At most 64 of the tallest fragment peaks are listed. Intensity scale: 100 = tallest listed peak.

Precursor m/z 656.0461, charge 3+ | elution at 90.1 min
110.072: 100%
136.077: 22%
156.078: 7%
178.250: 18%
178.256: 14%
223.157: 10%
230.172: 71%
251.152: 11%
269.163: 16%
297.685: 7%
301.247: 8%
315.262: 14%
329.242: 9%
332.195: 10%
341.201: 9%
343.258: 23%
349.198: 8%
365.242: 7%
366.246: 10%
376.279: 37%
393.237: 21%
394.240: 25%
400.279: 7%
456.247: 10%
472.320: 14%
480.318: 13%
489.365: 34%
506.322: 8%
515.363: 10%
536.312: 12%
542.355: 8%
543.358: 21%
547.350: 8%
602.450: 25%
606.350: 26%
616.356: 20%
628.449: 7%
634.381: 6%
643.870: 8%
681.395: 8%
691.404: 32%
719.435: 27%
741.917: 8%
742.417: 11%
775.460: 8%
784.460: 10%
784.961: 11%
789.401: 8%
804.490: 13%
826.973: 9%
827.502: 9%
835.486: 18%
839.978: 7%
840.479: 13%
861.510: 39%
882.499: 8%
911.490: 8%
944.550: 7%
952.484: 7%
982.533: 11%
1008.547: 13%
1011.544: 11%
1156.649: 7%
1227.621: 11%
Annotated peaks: y1 = 376.279 | y2 = 489.365 | y3 = 602.450 | b3 = 606.350 | b4 = 719.435 | b5 = 882.499 | b6 = 1011.544 | b8 = 1227.621 | H immonium = 110.072 | Y immonium = 136.077 | tag ion = 230.172
Proposed peptide: (tmt)-TFQIYESEHLIK(tmt) (prob. 99%)
Elemental formula: C86[13C]8H146N18[15N]2O25 | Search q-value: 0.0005 | Source protein: VanW family protein (Dhaf_1773, B8FQ05) | Position in protein: 217-228 | Protein's organism: Desulfitobacterium hafniense | Neutral mass: 1965.116 Da

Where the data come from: The sample derives from Desulfitobacterium hafniense DCB-2. Sample details: strain: DCB-2; material: cells; extract: OFF-Gel peptide fraction; fraction: 05. Proteins were proteolysed with trypsin. How were the spectra acquired? On Orbitrap Fusion Lumos, using HCD.